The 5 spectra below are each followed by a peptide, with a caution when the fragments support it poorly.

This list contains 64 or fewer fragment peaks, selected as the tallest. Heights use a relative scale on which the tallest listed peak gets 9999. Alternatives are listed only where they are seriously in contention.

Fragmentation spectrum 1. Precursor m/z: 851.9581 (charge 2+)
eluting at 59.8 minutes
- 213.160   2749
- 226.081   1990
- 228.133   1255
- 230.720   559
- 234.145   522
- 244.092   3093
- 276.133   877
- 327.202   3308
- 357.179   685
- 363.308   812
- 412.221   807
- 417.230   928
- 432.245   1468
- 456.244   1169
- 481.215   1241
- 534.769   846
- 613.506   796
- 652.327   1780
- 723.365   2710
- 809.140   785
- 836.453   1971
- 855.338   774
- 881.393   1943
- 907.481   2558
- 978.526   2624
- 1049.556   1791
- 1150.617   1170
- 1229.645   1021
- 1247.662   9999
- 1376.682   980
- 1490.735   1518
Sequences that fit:
1. VINEPTAAALAYGLD(cam)K [weak, 55%]
2. anything else [weak, 45%]
Peak labels: 1247.662 y(12), 327.202 b(3), 244.092 int(NE), 213.160 b(2), 723.365 y(6), 978.526 y(9), 907.481 y(8), 226.081 int(NE-H2O), 836.453 y(7), 1049.556 y(10), 652.327 y(5), 1490.735 y(14), 432.245 y(3), 228.133 int(IN), 1150.617 y(11), 456.244 b(4), 1229.645 y(12)-H2O, 1376.682 y(13)

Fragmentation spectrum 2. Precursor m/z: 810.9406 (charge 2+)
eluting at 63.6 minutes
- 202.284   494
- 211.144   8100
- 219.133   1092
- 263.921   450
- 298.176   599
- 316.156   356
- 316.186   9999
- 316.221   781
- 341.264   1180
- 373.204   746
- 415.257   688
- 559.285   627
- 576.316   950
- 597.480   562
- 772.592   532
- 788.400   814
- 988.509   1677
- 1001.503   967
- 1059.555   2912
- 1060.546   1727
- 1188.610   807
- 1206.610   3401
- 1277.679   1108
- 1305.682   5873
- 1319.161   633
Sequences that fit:
1. KIGYNPDTVAFVPIS [very strong, 99%]
Peak labels: 316.186 y(3), 211.144 int(PI), 1305.682 b(12), 1206.610 b(11), 1059.555 b(10), 988.509 b(9), 219.133 y(2), 576.316 b(5), 788.400 b(7), 1188.610 b(11)-H2O, 415.257 y(4), 559.285 b(5)-NH3, 298.176 y(3)-H2O

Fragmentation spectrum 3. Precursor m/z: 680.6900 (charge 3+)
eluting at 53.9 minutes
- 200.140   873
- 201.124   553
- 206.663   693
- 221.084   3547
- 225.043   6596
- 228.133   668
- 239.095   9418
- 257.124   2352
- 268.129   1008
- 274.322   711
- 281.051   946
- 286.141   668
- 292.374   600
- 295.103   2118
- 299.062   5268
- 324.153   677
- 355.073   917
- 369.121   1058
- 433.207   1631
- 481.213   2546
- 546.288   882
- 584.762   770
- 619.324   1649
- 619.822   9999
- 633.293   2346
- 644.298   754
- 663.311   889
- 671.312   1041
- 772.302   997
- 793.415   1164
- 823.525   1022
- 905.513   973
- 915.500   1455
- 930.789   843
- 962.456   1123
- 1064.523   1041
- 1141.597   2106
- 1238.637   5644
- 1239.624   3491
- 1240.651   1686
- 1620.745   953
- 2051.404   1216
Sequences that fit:
1. QGAPTSFLPPEASQ(deam)LKPDR [moderate, 80%]
2. anything else [very weak, 20%]
Peak labels: 619.822 y(11)++, 1238.637 y(11), 257.124 b(3), 433.207 int(PTSF), 793.415 y(14)++, 671.312 b(7)-H2O, 268.129 int(PTS-H2O), 546.288 int(PTSFL), 324.153 int(PPE), 286.141 int(PTS)

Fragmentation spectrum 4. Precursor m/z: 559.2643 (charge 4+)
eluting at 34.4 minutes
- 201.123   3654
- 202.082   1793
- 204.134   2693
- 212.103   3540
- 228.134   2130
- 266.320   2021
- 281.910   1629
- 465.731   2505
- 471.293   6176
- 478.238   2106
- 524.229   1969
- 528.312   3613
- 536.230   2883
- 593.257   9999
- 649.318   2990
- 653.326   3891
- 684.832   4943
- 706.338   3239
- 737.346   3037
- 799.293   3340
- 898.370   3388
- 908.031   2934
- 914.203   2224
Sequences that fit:
1. (cam)-KYEDIC(cam)PSTHNM(ox)DVPNIK [very weak, 30%]
2. anything else [moderate, 70%]
Peak labels: 593.257 b(4), 471.293 y(4), 684.832 y(12)++, 706.338 b(5)

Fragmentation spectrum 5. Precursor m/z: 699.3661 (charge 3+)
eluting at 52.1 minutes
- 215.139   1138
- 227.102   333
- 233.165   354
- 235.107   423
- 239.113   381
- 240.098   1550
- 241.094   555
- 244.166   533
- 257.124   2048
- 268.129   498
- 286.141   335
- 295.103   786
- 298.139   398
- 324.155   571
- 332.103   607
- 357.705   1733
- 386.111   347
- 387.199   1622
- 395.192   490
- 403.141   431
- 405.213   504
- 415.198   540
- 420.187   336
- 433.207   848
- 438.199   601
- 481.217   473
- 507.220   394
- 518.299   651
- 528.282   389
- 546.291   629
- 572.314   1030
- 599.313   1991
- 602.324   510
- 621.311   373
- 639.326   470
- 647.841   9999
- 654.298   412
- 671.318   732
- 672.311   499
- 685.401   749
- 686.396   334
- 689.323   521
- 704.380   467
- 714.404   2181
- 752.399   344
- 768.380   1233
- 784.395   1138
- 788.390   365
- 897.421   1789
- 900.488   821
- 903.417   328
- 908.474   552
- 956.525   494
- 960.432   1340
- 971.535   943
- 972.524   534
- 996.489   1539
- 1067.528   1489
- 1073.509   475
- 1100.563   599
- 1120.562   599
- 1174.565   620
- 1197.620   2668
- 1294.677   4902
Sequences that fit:
1. QGAPTSFLPPEASQLK(cam)PDR [strong, 90%]
Protein match: Heterogeneous nuclear ribonucleoprotein U-like protein 1 (HNRNPUL1, Q9BUJ2)
Peak labels: 647.841 y(11)++, 1294.677 y(11), 1197.620 y(10), 257.124 b(3), 599.313 y(10)++, 387.199 y(3), 240.098 b(3)-NH3, 784.395 b(8)-H2O, 572.314 y(4), 971.535 y(8), 433.207 int(PTSF), 900.488 y(7), 685.401 y(5), 671.318 b(7)-H2O, 546.291 int(PTSFL), 438.199 b(5)-NH3, 1100.563 y(9), 324.155 int(PPE), 689.323 b(7), 268.129 int(PTS-H2O), 395.192 int(PPEA), 639.326 y(11)-NH3++, 704.380 y(12)++, 235.107 int(SF), 298.139 int(PEA), 239.113 b(3)-H2O, 286.141 int(PTS), 227.102 int(PE)

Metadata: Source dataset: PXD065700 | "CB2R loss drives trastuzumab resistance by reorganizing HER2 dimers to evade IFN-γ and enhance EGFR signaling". The sample material stems from Homo sapiens. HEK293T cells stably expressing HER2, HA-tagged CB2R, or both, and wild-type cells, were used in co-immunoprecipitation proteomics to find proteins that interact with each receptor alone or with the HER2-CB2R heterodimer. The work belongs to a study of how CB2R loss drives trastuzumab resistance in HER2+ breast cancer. Cell lysis in GST buffer, co-immunoprecipitation (G-Sepharose or anti-HA beads), SDS-PAGE, in-gel trypsin digestion; nano Easy-nLC 1000 C18, 102-min gradient, Q Exactive DDA top 15; Mascot/Proteome Discoverer search. Cleavage enzyme: trypsin. Acquisition: HCD on Q Exactive.